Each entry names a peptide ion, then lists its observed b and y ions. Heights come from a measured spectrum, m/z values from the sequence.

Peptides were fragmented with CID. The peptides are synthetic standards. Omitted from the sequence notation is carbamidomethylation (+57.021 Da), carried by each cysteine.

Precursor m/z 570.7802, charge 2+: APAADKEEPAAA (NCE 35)
m/z=526.256, I=100 <b11++>
m/z=535.262, I=40 <y11++>
m/z=812.378, I=35 <b8+>
m/z=490.738, I=28 <b10++>
m/z=554.293, I=18 <b6+>
m/z=329.182, I=14 <y4+>
m/z=972.463, I=13 <y10+>
m/z=980.468, I=13 <b10+>
m/z=683.336, I=12 <b7+>
m/z=830.389, I=11 <y8+>
m/z=240.134, I=8 <b3+>
m/z=426.198, I=7 <b5+>
m/z=901.426, I=7 <y9+>
m/z=455.219, I=6 <b9++>
m/z=715.362, I=6 <y7+>
m/z=311.171, I=5 <b4+>
m/z=169.097, I=4 <b2+>
m/z=486.735, I=4 <y10++>
m/z=587.267, I=4 <y6+>
m/z=458.225, I=2 <y5+>
m/z=406.693, I=1 <b8++>
m/z=415.698, I=1 <y8++>
m/z=909.431, I=1 <b9+>

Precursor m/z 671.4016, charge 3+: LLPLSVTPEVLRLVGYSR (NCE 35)
m/z=596.346, I=100 <y10++>
m/z=893.515, I=21 <y16++>
m/z=788.446, I=5 <y14++>
m/z=744.930, I=3 <y13++>
m/z=695.396, I=2 <y12++>

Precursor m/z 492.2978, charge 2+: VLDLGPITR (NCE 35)
m/z=771.436, I=100 <y7+>
m/z=543.325, I=72 <y5+>
m/z=486.303, I=35 <y4+>
m/z=328.187, I=34 <b3+>
m/z=213.160, I=26 <b2+>
m/z=441.271, I=26 <b4+>
m/z=656.409, I=23 <y6+>
m/z=498.292, I=11 <b5+>
m/z=442.764, I=9 <y8++>
m/z=276.167, I=4 <y2+>
m/z=884.520, I=4 <y8+>
m/z=386.222, I=3 <y7++>
m/z=708.429, I=3 <b7+>
m/z=809.477, I=2 <b8+>
m/z=175.119, I=1 <y1+>